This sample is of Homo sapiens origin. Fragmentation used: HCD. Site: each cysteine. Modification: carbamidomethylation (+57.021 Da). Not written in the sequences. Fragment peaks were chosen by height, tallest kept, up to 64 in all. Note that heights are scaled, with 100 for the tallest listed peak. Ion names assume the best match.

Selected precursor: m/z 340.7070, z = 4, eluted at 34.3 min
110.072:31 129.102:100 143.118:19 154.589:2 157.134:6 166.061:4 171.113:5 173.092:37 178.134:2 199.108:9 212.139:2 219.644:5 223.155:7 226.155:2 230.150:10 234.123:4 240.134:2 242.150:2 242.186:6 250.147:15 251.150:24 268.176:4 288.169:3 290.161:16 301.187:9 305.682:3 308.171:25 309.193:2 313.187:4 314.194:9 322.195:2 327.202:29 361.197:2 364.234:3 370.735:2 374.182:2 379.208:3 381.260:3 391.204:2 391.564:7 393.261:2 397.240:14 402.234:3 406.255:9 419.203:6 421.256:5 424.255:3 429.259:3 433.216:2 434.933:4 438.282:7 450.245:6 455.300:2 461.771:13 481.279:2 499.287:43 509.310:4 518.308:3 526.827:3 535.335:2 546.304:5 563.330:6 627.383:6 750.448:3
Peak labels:
y2 +PG 173.09
y3 +K 301.19
y4 +T 402.23
y5 +P 499.29
y5(2+) 250.15
y6 +K 627.38
y6(2+) 314.19
y7(2+) +L 370.74
y8(2+) +A 406.26
y10(2+) +LQ 526.83
y11(3+) +H 397.24
y12(3+) +L 434.93
b2 +GL 171.11
b3 +H 308.17
b3(2+) 154.59
b4 +L 421.26
y5-18 481.28
y6-17(2+) 305.68
y9-17(2+) 461.77
y10-17(2+) 518.31
b3-18 290.16
a2 143.12
a4 393.26
int PT 199.11
int TK-18 212.14
int LH-28 223.16
int KP 226.16
int TK 230.15
int LQ 242.15
int LK 242.19
int LH 251.15
int KPT-18 309.19
int LQA 313.19
int KPT 327.20
int LHL 364.23
int HLQ 379.21
int PTKP 424.26
int HLQA 450.25
int KPTK 455.30
H immonium 110.07
Match: GLHLQALKPTKPG
Reliability: almost certain
Next best: none in contention
Mods: none
Formula: C62H106N18O16
Matched intensity: 68%
Species: Homo sapiens